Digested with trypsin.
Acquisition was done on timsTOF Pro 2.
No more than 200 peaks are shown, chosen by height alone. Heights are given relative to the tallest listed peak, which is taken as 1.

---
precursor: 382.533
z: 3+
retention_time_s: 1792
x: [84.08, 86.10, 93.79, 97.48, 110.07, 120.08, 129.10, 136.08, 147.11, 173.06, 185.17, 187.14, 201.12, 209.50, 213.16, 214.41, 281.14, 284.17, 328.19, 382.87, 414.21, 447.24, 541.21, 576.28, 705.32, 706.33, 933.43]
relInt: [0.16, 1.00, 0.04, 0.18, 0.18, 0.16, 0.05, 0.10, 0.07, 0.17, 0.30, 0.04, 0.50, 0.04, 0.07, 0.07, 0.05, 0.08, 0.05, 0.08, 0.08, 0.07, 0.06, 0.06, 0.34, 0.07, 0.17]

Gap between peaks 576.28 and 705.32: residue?
The spacing comes out at 129.04. That corresponds to glutamate (E), residue mass 129.04.

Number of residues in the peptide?
Peptide length = 9 residues.

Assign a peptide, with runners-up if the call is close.
LVDIEEYHK
Probability: 99%

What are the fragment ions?
| m/z | ion |
|---|---|
| 147.11 | y1 |
| 284.17 | y2 |
| 447.24 | y3 |
| 576.28 | y4 |
| 705.32 | y5 |
| 933.43 | y7 |
| 213.16 | b2 |
| 328.19 | b3 |
| 129.10 | y1-18 |
| 185.17 | a2 |
| 84.08 | immonium K-17 |
| 86.10 | immonium L/I |
| 110.07 | immonium H |
| 136.08 | immonium Y |

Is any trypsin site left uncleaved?
No.

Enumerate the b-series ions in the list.
b2 and b3.

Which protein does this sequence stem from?
NmrA-like domain-containing protein (GSPATT00021126001, A0DWR6), residues 284 to 292 (shared; other genes: 2).